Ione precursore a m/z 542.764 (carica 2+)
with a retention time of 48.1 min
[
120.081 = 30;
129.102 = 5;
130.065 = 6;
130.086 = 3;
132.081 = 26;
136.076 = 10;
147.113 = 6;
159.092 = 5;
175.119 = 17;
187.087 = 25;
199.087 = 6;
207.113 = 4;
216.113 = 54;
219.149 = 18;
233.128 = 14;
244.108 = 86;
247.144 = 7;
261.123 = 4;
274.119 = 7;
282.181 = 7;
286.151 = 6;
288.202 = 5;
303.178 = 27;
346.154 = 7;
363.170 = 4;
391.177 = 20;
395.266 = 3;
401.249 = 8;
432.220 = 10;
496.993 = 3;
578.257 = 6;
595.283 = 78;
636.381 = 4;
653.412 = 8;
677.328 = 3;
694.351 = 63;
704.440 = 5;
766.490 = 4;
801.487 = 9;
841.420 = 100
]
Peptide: GWFVYQ[Deamidated]QR
Reliability: very strong
Intensity explained: 76%; From protein: Insulin-degrading enzyme (IDE, P14735); Location: 775-782; Protein's organism: Homo sapiens; Observed mass: 1083.513 Da; Order taken from the database: G1-W2
Marked peaks:
- 120.081: imm F
- 136.076: imm Y
- 159.092: imm W
- 175.119: y1
- 216.113: a2
- 219.149: int(FV-CO)
- 244.108: b2
- 247.144: int(FV)
- 286.151: y2-NH3
- 303.178: y2
- 391.177: b3
- 432.220: y3
- 578.257: y4-NH3
- 595.283: y4
- 677.328: y5-NH3
- 694.351: y5
- 841.420: y6

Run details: The sample derives from Homo sapiens. Proteins were proteolysed with trypsin. These are HCD spectra.